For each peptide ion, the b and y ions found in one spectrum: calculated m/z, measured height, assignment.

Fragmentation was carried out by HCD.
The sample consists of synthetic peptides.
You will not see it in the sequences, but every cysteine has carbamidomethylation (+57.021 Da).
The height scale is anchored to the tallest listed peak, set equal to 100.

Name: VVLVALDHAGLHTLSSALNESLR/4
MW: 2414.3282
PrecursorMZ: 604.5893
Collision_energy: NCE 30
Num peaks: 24
175.119 9 y1
199.144 100 b2
312.228 20 b3
375.235 36 y3
504.278 32 y4
618.321 96 y5
663.880 6 b13²⁺
669.020 47 y19³⁺
702.043 48 y20³⁺
731.405 38 y6
739.738 97 y21³⁺
749.405 12 y14²⁺
784.923 9 y15²⁺
802.442 10 y7
842.973 8 b17²⁺
853.453 39 y16²⁺
889.474 46 y8
910.966 40 y17²⁺
967.508 24 y18²⁺
976.506 95 y9
1003.027 75 y19²⁺
1052.561 7 y20²⁺
1089.590 38 y10
1190.638 13 y11

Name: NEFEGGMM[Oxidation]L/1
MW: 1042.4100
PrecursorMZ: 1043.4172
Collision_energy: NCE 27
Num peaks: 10
244.093 26 b2
279.137 100 y2
391.161 37 b3
410.178 26 y3
520.204 20 b4
524.221 65 y5
634.247 30 b6
653.263 25 y6
765.287 36 b7
800.332 40 y7

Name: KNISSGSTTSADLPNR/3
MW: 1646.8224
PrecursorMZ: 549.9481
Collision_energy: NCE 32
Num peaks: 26
175.119 11 y1
193.611 7 y3²⁺
243.145 3 b2
250.153 3 y4²⁺
289.162 4 y2
356.229 9 b3
386.215 100 y3
386.701 1 y7²⁺
388.201 1 b8²⁺
437.225 2 y8²⁺
443.261 4 b4
499.299 73 y4
530.293 3 b5
575.273 2 b12²⁺
587.315 11 b6
614.326 88 y5
674.347 18 b7
685.363 49 y6
772.395 64 y7
775.394 16 b8
873.442 17 y8
876.442 9 b9
963.474 4 b10
974.490 2 y9
1034.511 1 b11
1149.538 12 b12

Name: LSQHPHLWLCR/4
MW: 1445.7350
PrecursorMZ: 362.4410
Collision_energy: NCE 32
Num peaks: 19
175.119 30 y1
201.123 8 b2
224.620 2 y3²⁺
335.150 82 y2
350.680 9 b6²⁺
373.527 3 y8³⁺
374.202 3 y5²⁺
442.732 28 y6²⁺
445.224 2 y10³⁺
448.234 93 y3
466.241 5 b4
491.258 24 y7²⁺
559.787 2 y8²⁺
634.313 100 y4
700.353 20 b6
747.397 57 y5
813.437 4 b7
884.456 25 y6
981.509 17 y7

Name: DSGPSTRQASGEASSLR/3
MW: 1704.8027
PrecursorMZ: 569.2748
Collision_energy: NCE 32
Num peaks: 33
175.119 12 y1
203.066 15 b2
231.637 2 y4²⁺
260.088 2 b3
267.156 2 y5²⁺
288.203 3 y2
331.677 1 y6²⁺
357.140 2 b4
360.188 1 y7²⁺
375.235 10 y3
403.704 1 y8²⁺
415.194 2 b8²⁺
444.173 1 b5
450.712 3 b9²⁺
462.267 37 y4
494.228 2 b10²⁺
533.304 51 y5
581.302 13 y11²⁺
587.260 1 b12²⁺
631.826 26 y12²⁺
662.347 12 y6
675.342 61 y13²⁺
719.368 35 y7
723.868 82 y14²⁺
752.379 100 y15²⁺
795.895 3 y16²⁺
806.400 27 y8
829.380 3 b8
877.437 6 y9
900.417 4 b9
987.449 2 b10
1005.496 3 y10
1044.470 2 b11

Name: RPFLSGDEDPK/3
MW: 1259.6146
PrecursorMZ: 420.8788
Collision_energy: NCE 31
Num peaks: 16
147.113 11 y1
244.166 100 y2
254.161 23 b2
301.176 2 b5²⁺
359.193 3 y3
374.161 2 y7²⁺
387.201 1 b7²⁺
401.230 65 b3
488.235 7 y4
514.314 25 b4
601.346 3 b5
603.262 6 y5
658.367 3 b6
660.284 15 y6
747.316 17 y7
773.394 4 b7

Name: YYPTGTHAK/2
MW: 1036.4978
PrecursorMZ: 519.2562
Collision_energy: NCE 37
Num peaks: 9
147.113 44 y1
218.150 14 y2
307.666 3 y6²⁺
327.134 3 b2
355.209 22 y3
356.193 50 y7²⁺
513.278 31 y5
614.326 68 y6
711.378 100 y7

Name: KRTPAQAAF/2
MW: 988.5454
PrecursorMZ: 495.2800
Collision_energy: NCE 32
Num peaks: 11
166.086 68 y1
237.123 39 y2
277.674 6 b5²⁺
285.203 4 b2
341.703 20 b6²⁺
377.222 100 b7²⁺
412.741 41 b8²⁺
554.341 17 b5
682.399 50 b6
753.437 48 b7
824.474 25 b8

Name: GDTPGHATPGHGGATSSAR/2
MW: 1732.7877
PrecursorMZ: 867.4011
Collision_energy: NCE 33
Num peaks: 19
175.119 3 y1
246.156 2 y2
274.103 2 b3
521.268 2 y5
549.768 2 y12²⁺
565.237 14 b6
636.274 17 b7
649.326 3 y7
653.816 13 y14²⁺
682.327 6 y15²⁺
706.348 14 y8
730.853 59 y16²⁺
737.321 23 b8
781.377 43 y17²⁺
843.407 7 y9
900.428 5 y10
997.481 100 y11
1098.529 39 y12
1169.566 31 y13

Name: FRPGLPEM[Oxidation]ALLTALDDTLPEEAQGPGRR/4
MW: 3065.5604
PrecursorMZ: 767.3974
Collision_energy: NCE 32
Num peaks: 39
130.085 2 y3³⁺
175.119 10 y1
286.171 2 b5²⁺
304.177 14 b2
334.698 3 b6²⁺
371.209 3 y7²⁺
399.219 4 b7²⁺
435.731 4 y8²⁺
458.251 1 b4
472.737 29 b8²⁺
508.255 51 b9²⁺
548.778 19 y10²⁺
564.797 31 b10²⁺
571.335 33 b5
605.320 6 y11²⁺
621.339 13 b11²⁺
655.844 46 y12²⁺
670.374 2 y6
671.863 8 b12²⁺
707.382 5 b13²⁺
708.375 2 y20³⁺
713.358 46 y13²⁺
741.411 4 y7
770.871 57 y14²⁺
797.430 15 b7
827.413 58 y15²⁺
832.751 2 y23³⁺
862.932 55 y16²⁺
870.446 2 y24³⁺
870.454 2 y8
913.456 100 y17²⁺
944.466 6 b8
969.998 64 y18²⁺
1015.503 23 b9
1026.540 12 y19²⁺
1062.058 9 y20²⁺
1096.549 3 y10
1128.587 13 b10
1241.671 4 b11

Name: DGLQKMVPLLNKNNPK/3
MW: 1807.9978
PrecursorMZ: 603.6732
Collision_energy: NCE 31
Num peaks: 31
147.113 40 y1
173.056 6 b2
244.166 31 y2
286.140 22 b3
300.677 4 y5²⁺
337.171 4 b6²⁺
357.698 20 y6²⁺
358.208 11 y3
386.705 7 b7²⁺
414.198 8 b4
414.240 23 y7²⁺
435.231 35 b8²⁺
470.782 6 y8²⁺
472.251 28 y4
491.773 5 b9²⁺
519.309 100 y9²⁺
542.293 14 b5
568.843 9 y10²⁺
600.346 25 y5
634.363 20 y11²⁺
669.384 4 b12²⁺
673.334 43 b6
698.411 31 y12²⁺
714.389 85 y6
762.440 17 y13²⁺
772.402 86 b7
783.427 9 b14²⁺
827.473 52 y7
940.557 15 y8
982.539 32 b9
1037.610 35 y9

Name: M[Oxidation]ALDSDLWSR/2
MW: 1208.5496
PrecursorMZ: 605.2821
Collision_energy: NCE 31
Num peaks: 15
175.119 11 y1
219.080 55 b2
262.151 13 y2
332.164 35 b3
447.191 5 b4
448.230 18 y3
496.246 1 y8²⁺
534.223 1 b5
561.314 34 y4
649.250 1 b6
676.341 14 y5
763.373 48 y6
878.400 100 y7
991.484 70 y8
1062.521 20 y9